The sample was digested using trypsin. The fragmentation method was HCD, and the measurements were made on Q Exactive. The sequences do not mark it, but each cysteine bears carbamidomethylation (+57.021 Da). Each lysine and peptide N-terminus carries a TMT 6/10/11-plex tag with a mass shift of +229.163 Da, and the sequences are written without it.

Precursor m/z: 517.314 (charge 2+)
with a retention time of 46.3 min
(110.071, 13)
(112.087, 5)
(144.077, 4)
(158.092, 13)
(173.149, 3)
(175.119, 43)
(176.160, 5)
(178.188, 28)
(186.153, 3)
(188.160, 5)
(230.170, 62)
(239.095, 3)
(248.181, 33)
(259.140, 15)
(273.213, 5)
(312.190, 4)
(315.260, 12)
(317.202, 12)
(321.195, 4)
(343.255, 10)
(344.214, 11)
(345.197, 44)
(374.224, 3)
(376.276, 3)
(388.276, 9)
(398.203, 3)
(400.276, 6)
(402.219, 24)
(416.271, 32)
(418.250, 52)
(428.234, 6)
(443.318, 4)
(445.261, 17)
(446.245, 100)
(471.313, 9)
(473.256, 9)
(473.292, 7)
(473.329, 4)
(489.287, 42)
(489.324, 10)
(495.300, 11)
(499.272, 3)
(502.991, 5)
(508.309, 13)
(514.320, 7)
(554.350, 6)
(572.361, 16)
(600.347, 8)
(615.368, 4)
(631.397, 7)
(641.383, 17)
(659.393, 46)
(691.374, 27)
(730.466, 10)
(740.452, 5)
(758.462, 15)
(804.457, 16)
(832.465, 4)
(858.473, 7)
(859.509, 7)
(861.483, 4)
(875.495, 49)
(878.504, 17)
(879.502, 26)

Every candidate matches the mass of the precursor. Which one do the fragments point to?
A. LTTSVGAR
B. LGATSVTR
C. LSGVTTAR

LGATSVTR, candidate B.

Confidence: high
Labelled peaks: 112.09 (imm. R-NH3); 158.09 (y1-NH3); 175.12 (y1); 230.17 (intact tag); 259.14 (y2-NH3); 315.26 (a1); 343.26 (b1); 400.28 (b2); 443.32 (a3); 471.31 (b3); 508.31 (precursor-H2O^2); 554.35 (b4-H2O); 572.36 (b4); 631.40 (a5); 641.38 (b5-H2O); 659.39 (b5); 691.37 (y7); 730.47 (a6); 740.45 (b6-H2O); 758.46 (b6); 859.51 (b7)